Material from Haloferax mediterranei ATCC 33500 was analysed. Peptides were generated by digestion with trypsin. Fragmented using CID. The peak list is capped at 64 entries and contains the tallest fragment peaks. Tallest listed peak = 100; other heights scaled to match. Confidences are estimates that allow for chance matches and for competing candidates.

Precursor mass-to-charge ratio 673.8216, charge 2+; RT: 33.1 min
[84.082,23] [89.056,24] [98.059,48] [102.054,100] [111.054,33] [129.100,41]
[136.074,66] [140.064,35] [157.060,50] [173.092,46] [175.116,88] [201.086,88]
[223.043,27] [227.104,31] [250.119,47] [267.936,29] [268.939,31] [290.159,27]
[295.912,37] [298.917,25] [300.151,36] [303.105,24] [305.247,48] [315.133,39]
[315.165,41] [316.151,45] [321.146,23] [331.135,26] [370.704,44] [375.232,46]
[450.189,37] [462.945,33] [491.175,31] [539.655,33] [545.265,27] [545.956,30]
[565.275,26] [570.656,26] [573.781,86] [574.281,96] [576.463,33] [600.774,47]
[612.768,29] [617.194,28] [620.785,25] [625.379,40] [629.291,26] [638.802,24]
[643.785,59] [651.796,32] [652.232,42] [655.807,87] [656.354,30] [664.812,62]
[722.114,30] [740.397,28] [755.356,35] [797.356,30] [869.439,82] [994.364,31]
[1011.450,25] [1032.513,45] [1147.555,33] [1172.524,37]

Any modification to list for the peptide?
None.

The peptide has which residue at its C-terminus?
R, that is, arginine.

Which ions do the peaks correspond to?
175.116: y1, 375.232: y3, 625.379: y5, 740.397: y6, 370.704: y6(2+), 869.439: y7, 1032.513: y8, 573.781: y9(2+), 201.086: b2, 315.133: b3, 1172.524: b10, 565.275: y9-17(2+), 629.291: y10-18(2+), 173.092: a2, 664.812: precursor-18(2+), 102.054: E immonium, 136.074: Y immonium, 574.281: y9(2+) isotope

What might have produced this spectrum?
{"AENYEDHLTVR": 0.99}

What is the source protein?
Electron transfer flavoprotein beta subunit (etfB2, I3R857), residues 212 to 222; it is shared, with other genes numbering 2.

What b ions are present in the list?
b2, b3 and b10.